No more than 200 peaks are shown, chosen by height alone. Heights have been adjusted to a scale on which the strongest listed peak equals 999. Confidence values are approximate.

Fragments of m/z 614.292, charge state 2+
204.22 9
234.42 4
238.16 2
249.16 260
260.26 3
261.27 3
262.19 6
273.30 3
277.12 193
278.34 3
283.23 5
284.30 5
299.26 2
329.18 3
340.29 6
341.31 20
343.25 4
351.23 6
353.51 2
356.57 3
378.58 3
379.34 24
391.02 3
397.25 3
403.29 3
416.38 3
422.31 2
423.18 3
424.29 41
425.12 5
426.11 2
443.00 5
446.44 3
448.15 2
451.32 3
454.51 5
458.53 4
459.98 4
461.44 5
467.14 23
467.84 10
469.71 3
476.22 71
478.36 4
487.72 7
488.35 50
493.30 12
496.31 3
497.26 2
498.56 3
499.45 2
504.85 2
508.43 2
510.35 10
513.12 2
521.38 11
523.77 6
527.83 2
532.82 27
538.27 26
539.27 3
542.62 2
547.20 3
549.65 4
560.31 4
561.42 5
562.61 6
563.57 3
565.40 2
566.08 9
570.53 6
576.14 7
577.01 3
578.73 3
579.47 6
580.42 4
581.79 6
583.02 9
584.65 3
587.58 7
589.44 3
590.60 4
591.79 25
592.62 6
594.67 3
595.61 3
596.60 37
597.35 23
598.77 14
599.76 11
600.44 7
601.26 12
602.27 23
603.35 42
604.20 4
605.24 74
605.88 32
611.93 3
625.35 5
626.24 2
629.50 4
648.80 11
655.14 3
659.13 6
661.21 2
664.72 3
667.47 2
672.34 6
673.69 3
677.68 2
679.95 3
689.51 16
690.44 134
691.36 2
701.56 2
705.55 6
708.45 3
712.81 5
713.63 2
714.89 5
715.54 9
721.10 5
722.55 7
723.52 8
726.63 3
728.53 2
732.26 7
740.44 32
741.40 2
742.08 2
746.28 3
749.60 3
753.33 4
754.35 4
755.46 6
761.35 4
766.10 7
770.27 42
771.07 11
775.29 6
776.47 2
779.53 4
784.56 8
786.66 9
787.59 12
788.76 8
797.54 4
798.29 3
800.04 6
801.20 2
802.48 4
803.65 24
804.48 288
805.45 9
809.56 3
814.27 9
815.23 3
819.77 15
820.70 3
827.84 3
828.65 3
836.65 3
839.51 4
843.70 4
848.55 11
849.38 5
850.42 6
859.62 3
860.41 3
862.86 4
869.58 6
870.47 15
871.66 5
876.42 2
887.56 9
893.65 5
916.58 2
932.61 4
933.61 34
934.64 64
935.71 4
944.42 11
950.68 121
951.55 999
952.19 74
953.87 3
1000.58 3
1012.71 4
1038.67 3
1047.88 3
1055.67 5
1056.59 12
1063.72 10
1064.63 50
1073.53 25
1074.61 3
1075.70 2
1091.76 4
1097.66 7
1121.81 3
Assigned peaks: y4 (488.35), y5 +D (603.35), y6 +S (690.44), y7 +N (804.48), y8 +F (951.55), y8²⁺ (476.22), y9 +L (1064.63), y9²⁺ (532.82), b2 +YL (277.12), b3 +F (424.29), b4 +N (538.27), b6 +SD (740.44), b9 +FGE (1073.53), y8-H2O (933.61), a2 (249.16), a5 (597.35), b3 13C (425.12), b4 13C (539.27), y5 13C (604.20), y6 13C (691.36), b6 13C (741.40), y7 13C (805.45), b9 13C (1074.61)
Matches:
* YLFNSDFGEK[Label:13C(6)15N(2)] | 99%
PTMs: a heavy SILAC label on K10 | Elemental formula: C51[13C]6H78N10[15N]2O18 | Protein match: Putative dipeptidase SAV1751 (SAV1751, Q7A2R1) | Organism: Staphylococcus aureus | Precursor neutral mass: 1226.569 Da | Residues whose order the peaks leave open: F7-E9

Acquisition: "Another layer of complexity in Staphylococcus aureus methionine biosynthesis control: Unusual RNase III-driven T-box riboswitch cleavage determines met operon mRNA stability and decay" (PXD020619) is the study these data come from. Sample species: Staphylococcus aureus subsp. aureus str. Newman. The proteins had been digested by trypsin. Fragmentation = CID. Low-resolution MS/MS; allow 0.5 m/z on fragment masses.